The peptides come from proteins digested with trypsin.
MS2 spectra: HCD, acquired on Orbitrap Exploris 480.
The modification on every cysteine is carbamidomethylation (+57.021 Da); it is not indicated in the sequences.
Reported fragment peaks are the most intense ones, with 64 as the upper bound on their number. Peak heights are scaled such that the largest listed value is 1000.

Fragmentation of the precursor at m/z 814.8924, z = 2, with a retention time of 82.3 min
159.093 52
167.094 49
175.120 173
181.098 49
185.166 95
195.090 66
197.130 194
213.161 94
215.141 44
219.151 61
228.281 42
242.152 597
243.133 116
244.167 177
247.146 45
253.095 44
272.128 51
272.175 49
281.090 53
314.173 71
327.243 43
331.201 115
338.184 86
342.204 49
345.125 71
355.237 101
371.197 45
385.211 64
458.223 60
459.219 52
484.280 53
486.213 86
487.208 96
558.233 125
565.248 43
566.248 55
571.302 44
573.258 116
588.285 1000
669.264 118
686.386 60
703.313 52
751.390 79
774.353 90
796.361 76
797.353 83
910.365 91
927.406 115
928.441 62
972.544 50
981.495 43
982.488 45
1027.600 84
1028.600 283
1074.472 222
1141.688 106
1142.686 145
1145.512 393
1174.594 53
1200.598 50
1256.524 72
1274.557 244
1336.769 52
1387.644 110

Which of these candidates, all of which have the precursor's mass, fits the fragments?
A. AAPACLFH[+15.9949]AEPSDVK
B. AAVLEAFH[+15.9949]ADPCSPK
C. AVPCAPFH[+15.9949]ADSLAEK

AAVLEAFH[+15.9949]ADPCSPK, listed as B. Matched b and y ions per candidate: 0 for A, 14 for B and 0 for C.

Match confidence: high, 90%
Fragment assignments:
588.285,y5+
242.152,b3+
1145.512,y10+
1274.557,y11+
1074.472,y9+
244.167,y2+
573.258,y10++
331.201,y3+
927.406,y8+
1387.644,y12+
355.237,b4+
185.166,int(VL-CO)
213.161,int(VL)
774.353,y7+
314.173,y3-NH3+
345.125,int(PCS)
484.280,b5+
703.313,y6+
342.204,int(VLE)
327.243,a4+